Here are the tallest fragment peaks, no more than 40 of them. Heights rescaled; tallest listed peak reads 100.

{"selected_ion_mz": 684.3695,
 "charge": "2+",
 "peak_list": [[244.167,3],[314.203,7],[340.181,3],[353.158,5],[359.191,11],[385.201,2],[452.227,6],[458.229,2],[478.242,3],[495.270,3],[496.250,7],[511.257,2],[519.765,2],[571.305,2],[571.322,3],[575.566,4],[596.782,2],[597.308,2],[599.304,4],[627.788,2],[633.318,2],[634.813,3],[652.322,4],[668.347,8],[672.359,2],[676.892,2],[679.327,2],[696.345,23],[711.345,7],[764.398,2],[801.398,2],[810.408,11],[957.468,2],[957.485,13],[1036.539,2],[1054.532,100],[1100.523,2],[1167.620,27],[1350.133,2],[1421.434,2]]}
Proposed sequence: TVLPFVNTHPDK, probability 99%
Mods: none
Intensity explained: 77%
Source protein: Integrin beta-2 (ITGB2, P05107)
Residues: 175-186
Residues whose order the peaks leave open: T1-V2, P10-K12
Ions assigned: {"b3": 314.20, "int. NTH": 353.16, "y3": 359.19, "int. VNTH": 452.23, "y4-H2O": 478.24, "y4": 496.25, "y5": 597.31, "int. PFVNTH": 696.35, "y6": 711.35, "y7": 810.41, "y8": 957.49, "y9-H2O": 1036.54, "y9": 1054.53, "y10": 1167.62}

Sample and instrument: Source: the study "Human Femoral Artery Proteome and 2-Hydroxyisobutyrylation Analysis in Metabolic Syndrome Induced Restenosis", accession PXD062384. Organism(s): Homo sapiens. Proteolytic enzyme: trypsin. Tandem mass spectra were obtained on timsTOF Pro. Processing: isotope clusters collapsed and converted to charge 1; other peaks left as measured.